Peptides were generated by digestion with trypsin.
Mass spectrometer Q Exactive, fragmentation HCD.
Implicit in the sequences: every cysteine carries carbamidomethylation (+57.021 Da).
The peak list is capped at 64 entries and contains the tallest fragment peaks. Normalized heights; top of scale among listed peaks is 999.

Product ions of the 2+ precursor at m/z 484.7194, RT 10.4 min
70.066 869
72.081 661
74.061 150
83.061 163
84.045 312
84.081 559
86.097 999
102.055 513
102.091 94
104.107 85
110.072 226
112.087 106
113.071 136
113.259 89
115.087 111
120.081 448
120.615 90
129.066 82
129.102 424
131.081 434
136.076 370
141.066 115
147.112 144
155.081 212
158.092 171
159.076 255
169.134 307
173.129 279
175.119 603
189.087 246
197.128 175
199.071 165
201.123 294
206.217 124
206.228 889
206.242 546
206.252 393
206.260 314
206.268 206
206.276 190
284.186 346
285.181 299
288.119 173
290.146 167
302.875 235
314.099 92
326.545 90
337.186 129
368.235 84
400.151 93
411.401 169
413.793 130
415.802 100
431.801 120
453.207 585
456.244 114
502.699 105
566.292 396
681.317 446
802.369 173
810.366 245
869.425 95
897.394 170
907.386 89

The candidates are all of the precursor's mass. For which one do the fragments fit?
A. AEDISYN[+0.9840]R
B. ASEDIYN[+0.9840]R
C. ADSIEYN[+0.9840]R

ASEDIYN[+0.9840]R, candidate B.

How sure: 0.99
Identified fragments: immonium E-H2O (84.045); immonium L/I (86.097); immonium E (102.055); immonium R-NH3 (112.087); a2 (131.081); immonium Y (136.076); b2-H2O (141.066); y1-NH3 (158.092); b2 (159.076); y1 (175.119); b3 (288.119); y2 (290.146); y3 (453.207); y4 (566.292); y5 (681.317); y6 (810.366); y7 (897.394)